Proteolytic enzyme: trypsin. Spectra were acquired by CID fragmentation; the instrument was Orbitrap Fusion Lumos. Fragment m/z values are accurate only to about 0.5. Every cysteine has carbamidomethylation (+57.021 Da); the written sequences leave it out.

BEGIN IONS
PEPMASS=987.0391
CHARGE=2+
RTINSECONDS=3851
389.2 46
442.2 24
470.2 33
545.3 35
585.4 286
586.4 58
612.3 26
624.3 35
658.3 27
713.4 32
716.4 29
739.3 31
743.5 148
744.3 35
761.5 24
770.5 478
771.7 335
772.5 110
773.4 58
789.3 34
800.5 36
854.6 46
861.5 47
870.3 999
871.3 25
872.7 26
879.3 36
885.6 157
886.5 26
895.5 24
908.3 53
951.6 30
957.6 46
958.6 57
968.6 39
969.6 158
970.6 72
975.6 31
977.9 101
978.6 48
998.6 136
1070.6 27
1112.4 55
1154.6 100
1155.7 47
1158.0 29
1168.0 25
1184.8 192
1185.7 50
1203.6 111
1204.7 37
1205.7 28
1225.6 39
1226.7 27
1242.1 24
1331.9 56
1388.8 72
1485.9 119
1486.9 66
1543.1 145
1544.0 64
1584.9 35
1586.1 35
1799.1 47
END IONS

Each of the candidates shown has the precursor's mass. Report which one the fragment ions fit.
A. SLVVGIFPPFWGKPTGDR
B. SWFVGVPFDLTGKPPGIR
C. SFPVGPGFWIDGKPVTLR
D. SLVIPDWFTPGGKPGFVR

Answer: C

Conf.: 0.99
Peaks accounted for: 389.2 [y3]; 770.5 [y7]; 885.6 [y8]; 998.6 [y9]; 1184.8 [y10]; 1331.9 [y11]; 1485.9 [y13]; 1543.1 [y14]; 870.3 [y16²⁺]; 975.6 [b9]; 1203.6 [b11]; 1584.9 [b15]; 1799.1 [b17]; 957.6 [b9-H2O]; 1070.6 [b10-H2O]; 761.5 [a8]; 585.4 [b6 or y5]; 743.5 [y13²⁺ or b14²⁺]; 977.9 [parent-H2O²⁺]; 886.5 [y8+i]; 1204.7 [b11+i]; 1486.9 [y13+i]; 1544.0 [y14+i]